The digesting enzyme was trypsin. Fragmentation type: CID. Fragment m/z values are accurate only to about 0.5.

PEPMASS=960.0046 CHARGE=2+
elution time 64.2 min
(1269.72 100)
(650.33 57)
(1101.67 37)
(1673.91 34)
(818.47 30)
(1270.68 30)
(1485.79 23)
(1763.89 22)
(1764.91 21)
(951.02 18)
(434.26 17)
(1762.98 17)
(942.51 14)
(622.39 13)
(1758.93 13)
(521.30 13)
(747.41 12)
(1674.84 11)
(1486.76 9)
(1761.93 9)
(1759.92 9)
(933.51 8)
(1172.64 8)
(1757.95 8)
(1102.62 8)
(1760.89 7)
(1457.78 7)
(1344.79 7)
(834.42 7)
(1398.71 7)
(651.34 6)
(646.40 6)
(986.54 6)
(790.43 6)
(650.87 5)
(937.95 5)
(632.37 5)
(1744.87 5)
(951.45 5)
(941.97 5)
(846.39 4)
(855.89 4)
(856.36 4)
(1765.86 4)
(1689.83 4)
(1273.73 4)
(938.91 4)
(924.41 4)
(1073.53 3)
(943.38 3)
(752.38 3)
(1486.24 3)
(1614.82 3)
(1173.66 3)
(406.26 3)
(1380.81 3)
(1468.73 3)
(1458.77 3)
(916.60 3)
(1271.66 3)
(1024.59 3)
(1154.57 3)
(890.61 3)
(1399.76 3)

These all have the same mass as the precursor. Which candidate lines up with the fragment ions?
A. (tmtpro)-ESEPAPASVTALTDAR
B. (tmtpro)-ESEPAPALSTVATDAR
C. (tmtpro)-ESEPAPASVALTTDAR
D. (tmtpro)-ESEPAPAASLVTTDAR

A.

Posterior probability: 99%
Matched peaks:
406.26 a1+
434.26 b1+
521.30 b2+
622.39 a3+
632.37 b3-H2O+
646.40 y6+
650.33 b3+
747.41 b4+ or y7+
790.43 a5+
818.47 b5+
846.39 y8+
933.51 y9+
951.02 precursor-H2O++
1073.53 b8+
1101.67 y11+
1102.62 y11+ iso1
1269.72 y13+
1270.68 y13+ iso1
1273.73 b10+
1344.79 b11+
1380.81 y14-H2O+
1398.71 y14+
1399.76 y14+ iso1
1457.78 b12+
1458.77 b12+ iso1
1468.73 y15-NH3+
1485.79 y15+
1673.91 b14+
1674.84 b14+ iso1
1744.87 b15+